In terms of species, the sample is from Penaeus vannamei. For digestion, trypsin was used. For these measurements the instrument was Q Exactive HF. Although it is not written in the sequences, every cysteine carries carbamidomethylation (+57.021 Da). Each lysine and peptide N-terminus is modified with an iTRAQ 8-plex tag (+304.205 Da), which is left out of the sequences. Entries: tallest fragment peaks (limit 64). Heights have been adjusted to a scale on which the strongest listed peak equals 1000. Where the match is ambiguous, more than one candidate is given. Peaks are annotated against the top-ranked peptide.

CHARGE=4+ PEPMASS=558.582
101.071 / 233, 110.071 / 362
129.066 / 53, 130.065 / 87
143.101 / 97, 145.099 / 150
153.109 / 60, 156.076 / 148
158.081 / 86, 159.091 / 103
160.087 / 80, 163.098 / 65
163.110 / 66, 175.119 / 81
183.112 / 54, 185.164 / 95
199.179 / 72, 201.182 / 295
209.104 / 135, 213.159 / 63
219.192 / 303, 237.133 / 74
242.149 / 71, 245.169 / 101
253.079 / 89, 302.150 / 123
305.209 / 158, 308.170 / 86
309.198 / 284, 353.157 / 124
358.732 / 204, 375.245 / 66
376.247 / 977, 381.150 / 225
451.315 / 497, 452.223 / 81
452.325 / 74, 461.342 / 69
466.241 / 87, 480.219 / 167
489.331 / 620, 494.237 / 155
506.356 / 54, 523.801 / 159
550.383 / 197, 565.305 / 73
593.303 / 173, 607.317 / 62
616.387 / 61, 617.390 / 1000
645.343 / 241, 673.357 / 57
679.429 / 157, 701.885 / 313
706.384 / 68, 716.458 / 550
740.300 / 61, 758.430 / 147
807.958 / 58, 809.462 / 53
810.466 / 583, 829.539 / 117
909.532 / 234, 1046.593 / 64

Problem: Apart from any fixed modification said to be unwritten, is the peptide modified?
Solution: Modifications to report: none.

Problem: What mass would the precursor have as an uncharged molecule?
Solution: Applying (m/z − 1.00728) × 4 yields 2230.299 Da.

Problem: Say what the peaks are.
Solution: {"y(1) +K": 451.315, "y(2) +V": 550.383, "y(3) +E": 679.429, "y(4) +M": 810.466, "y(5) +V": 909.532, "y(6) +H": 1046.593, "y(6)^2": 523.801, "y(9)^2 +GDA": 645.343, "y(10)^2 +L": 701.885, "y(11)^2 +I": 758.430, "y(12)^2 +V": 807.958, "b(1) +A": 376.247, "b(2) +I": 489.331, "b(3) +Q": 617.390, "b(4) +V": 716.458, "b(5) +I": 829.539, "a(2)": 461.342, "int(VI-28)": 185.164, "int(AH)": 209.104, "int(VI)": 213.159, "int(HV)": 237.133, "int(IQ)": 242.149, "int(AHV)": 308.170, "int(GDAH)": 381.150, "immonium Q": 101.071, "immonium H": 110.071, "whole tag": 305.209}

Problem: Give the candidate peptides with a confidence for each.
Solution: AIQVILGDAHVMEVK
Probability: 99%

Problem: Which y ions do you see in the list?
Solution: y1, y2, y3, y4, y5, y6, y9, y10, y11 and y12.

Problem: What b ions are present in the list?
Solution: b1, b2, b3, b4 and b5.

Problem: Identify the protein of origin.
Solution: Beta-1,3-glucan-binding protein (C7M84_006714, A0A3R7PKG4), residues 1324 to 1338.

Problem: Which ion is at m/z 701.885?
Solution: What appears at m/z 701.885 is y(10)^2, namely the last 10 residues (LGDAHVMEVK), charge 2+.